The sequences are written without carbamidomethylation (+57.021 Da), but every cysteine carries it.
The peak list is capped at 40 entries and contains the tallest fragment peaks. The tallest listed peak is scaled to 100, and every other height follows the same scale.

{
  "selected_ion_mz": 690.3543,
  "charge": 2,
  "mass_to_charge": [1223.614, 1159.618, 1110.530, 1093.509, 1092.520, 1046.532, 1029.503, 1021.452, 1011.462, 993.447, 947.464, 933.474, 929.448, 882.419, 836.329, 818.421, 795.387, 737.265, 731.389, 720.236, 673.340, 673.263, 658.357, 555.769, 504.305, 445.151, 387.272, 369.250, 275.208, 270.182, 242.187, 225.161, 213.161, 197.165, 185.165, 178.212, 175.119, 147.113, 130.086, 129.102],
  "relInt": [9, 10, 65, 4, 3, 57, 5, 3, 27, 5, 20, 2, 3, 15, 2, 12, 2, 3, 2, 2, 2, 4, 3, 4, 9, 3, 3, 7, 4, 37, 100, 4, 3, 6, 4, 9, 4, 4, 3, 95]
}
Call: no peptide assigned
Observed mass: 1378.694 Da

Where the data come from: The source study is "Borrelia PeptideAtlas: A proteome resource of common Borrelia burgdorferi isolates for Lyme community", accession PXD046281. The sample was taken from Borreliella burgdorferi.